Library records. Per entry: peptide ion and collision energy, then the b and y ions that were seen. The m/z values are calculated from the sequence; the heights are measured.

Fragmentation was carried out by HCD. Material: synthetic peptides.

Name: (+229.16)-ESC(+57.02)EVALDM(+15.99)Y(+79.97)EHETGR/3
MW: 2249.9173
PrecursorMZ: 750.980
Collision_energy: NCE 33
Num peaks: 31
175.119 9 y1
232.140 12 y2
300.148 17 y5^2
333.188 28 y3
359.213 5 b1
364.670 3 y6^2
446.245 8 b2
462.231 27 y4
486.185 9 y7^2
559.702 26 y8^2
599.290 31 y5
606.275 18 b3
617.216 34 y9^2
673.758 28 y10^2
709.276 17 y11^2
728.332 21 y6
735.318 100 b4
758.811 3 y12^2
834.386 58 b5
895.354 4 b12^2
905.424 82 b6
946.863 2 y15^2
959.876 5 b13^2
971.362 21 y7
1018.508 19 b7
1118.397 7 y8
1133.535 19 b8
1233.424 21 y9
1346.508 8 y10
1417.545 6 y11
1652.642 2 b11

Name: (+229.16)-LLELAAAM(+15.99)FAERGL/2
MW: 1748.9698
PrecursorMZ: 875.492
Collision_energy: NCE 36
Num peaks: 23
189.123 3 y2
343.254 100 b1
345.224 29 y3
456.338 47 b2
474.267 5 y4
545.304 9 y5
585.381 84 b3
692.373 13 y6
698.465 46 b4
769.502 50 b5
781.434 4 b12^2
809.945 2 b13^2
840.539 42 b6
910.445 2 y8
911.576 33 b7
981.482 4 y9
1052.519 6 y10
1058.612 6 b8
1165.603 5 y11
1205.680 1 b9
1276.717 1 b10
1294.646 4 y12
1407.730 5 y13

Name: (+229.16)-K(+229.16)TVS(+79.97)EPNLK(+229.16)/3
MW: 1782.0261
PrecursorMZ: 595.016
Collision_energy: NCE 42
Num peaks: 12
294.218 19 b1^2
344.742 59 b2^2
350.731 13 y4^2
376.276 80 y1
394.276 40 b3^2
489.360 40 y2
587.428 15 b1
603.403 40 y3
688.476 12 b2
700.456 100 y4
787.544 8 b3
829.498 16 y5

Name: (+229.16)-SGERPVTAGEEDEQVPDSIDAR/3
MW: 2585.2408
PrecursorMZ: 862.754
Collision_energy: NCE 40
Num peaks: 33
175.119 23 y1
246.156 100 y2
317.202 4 b1
330.187 3 b4^2
361.183 4 y3
374.224 2 b2
387.193 2 y7^2
428.248 1 b6^2
474.267 2 y4
478.772 2 b7^2
503.266 9 b3
514.290 2 b8^2
542.801 3 b9^2
561.299 36 y5
607.322 8 b10^2
659.367 4 b4
671.844 8 b11^2
676.326 6 y6
729.357 49 b12^2
773.379 30 y7
793.878 20 b13^2
857.908 16 b14^2
872.447 5 y8
907.442 2 b15^2
1000.506 2 y9
1129.548 5 y10
1213.637 2 b10
1244.575 2 y11
1342.680 1 b11
1457.707 7 b12
1559.682 2 y14
1586.750 3 b13
1630.719 1 y15

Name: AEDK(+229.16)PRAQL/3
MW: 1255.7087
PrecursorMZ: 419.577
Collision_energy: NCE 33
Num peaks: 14
132.102 10 y1
201.087 38 b2
292.679 5 y5^2
316.114 12 b3
337.190 2 b4^2
463.766 12 b6^2
471.308 51 y6^2
487.299 6 y4
499.285 5 b7^2
528.822 89 y7^2
563.314 27 b8^2
584.352 100 y5
593.343 35 y8^2
673.372 7 b4

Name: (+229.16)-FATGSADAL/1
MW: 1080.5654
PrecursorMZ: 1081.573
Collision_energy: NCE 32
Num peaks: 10
377.239 70 b1
448.276 68 b2
549.323 45 b3
606.345 26 b4
634.304 2 y7
693.377 38 b5
705.341 2 y8
764.414 20 b6
879.441 100 b7
950.478 22 b8

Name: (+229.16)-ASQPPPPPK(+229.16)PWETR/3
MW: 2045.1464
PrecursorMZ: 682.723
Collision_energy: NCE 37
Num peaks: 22
175.119 6 y1
276.167 15 y2
301.207 8 b1
388.239 13 b2
516.298 100 b3
571.830 3 y7^2
613.351 5 b4
620.356 13 y8^2
668.882 19 y9^2
679.913 4 b9^2
688.341 10 y5
710.403 1 b5
717.409 12 y10^2
765.935 8 y11^2
886.001 2 b12^2
936.525 2 b13^2
1045.599 1 y6
1142.652 12 y7
1239.705 19 y8
1336.757 14 y9
1433.810 6 y10
1530.863 2 y11

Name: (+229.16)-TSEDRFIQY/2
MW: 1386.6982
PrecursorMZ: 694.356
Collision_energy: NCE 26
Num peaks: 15
310.140 15 y2
331.218 15 b1
409.714 19 b5^2
418.250 8 b2
483.248 12 b6^2
539.790 21 b7^2
547.292 40 b3
603.819 100 b8^2
662.319 60 b4
726.393 68 y5
818.421 5 b5
841.420 41 y6
970.463 7 y7
1057.495 28 y8
1078.573 11 b7

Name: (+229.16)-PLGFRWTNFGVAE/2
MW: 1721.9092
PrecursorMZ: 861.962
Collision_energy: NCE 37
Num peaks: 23
148.060 14 y1
219.098 26 y2
327.223 2 b1
440.307 15 b2
493.792 2 b6^2
497.328 7 b3
544.316 4 b7^2
601.338 19 b8^2
644.397 8 b4
674.872 15 b9^2
703.383 100 b10^2
752.917 55 b11^2
788.435 25 b12^2
800.498 5 b5
1079.527 2 y9
1087.625 2 b7
1201.668 4 b8
1226.595 2 y10
1283.617 7 y11
1348.736 3 b9
1396.701 2 y12
1405.758 6 b10
1504.826 2 b11

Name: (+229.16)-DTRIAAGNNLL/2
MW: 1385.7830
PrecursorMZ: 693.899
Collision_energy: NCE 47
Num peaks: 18
132.102 22 y1
245.186 10 y2
345.197 100 b1
359.229 3 y3
393.737 14 b5^2
429.256 8 b6^2
446.245 23 b2
457.766 20 b7^2
514.788 43 b8^2
571.809 20 b9^2
602.346 10 b3
715.430 2 b4
786.467 3 b5
857.504 2 b6
914.526 6 b7
1028.569 8 b8
1042.600 12 y10
1142.612 6 b9

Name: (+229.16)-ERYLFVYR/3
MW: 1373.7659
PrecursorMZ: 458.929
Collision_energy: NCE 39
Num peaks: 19
175.119 98 y1
258.161 58 b2^2
292.663 2 y4^2
338.182 45 y2
339.692 11 b3^2
359.213 19 b1
396.234 26 b4^2
437.251 67 y3
469.768 79 b5^2
508.787 19 y7^2
515.314 3 b2
519.303 44 b6^2
584.319 100 y4
600.834 16 b7^2
697.403 30 y5
791.461 3 b4
860.466 23 y6
938.530 13 b5
1037.598 3 b6

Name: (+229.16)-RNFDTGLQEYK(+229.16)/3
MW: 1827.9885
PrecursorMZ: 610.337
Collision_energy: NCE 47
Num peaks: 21
193.639 13 b1^2
250.661 17 b2^2
270.173 1 y2^2
324.195 5 b3^2
376.276 69 y1
381.708 100 b4^2
386.271 13 b1
432.232 10 b5^2
460.743 26 b6^2
500.314 4 b2
517.285 4 b7^2
539.339 43 y2
581.314 6 b8^2
647.383 5 b3
668.382 17 y3
762.410 24 b4
796.440 5 y4
863.457 4 b5
909.524 1 y5
920.479 12 b6
1033.563 3 b7